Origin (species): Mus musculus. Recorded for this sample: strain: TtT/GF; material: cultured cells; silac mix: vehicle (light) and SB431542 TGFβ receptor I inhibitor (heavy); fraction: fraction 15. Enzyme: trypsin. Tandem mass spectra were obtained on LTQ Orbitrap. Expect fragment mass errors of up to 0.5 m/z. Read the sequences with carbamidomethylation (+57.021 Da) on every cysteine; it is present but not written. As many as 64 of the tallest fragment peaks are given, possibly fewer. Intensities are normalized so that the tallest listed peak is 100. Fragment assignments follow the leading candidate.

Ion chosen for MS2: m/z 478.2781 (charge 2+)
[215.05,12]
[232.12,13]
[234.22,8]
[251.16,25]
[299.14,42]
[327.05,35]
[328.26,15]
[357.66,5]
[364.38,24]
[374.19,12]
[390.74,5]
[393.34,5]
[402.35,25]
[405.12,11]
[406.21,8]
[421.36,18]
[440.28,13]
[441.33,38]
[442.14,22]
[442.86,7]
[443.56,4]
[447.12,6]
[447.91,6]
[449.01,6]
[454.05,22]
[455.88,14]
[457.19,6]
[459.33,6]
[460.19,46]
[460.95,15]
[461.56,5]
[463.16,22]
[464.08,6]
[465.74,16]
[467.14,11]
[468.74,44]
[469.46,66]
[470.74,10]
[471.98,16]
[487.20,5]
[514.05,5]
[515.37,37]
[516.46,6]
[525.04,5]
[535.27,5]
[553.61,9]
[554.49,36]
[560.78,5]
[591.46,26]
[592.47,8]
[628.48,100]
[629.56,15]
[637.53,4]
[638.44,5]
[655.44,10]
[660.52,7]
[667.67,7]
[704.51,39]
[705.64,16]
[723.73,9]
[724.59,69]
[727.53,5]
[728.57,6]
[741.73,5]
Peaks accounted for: 328.26 -> y2 +FR[Label:13C(6)] | 441.33 -> y3 +I | 554.49 -> y4 +I | 667.67 -> y5 +L | 724.59 -> y6 +G | 442.86 -> y7^2+ +C | 232.12 -> b2 +AC | 402.35 -> b4 +GL | 515.37 -> b5 +I | 628.48 -> b6 +I | 469.46 -> precursor-H2O^2+ | 516.46 -> b5 M+1 | 629.56 -> b6 M+1
Possible sequences:
1. ACGLIIFR[Label:13C(6)]	99%
Molecular formula: C37[13C]6H72N12O10S
Intensity explained: 39%
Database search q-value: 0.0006
From protein: Bis(5'-nucleosyl)-tetraphosphatase [asymmetrical] (Nudt2, P56380)
Position in protein: 5-12
Taxon: Mus musculus
Residues whose order the peaks leave open: F7-R8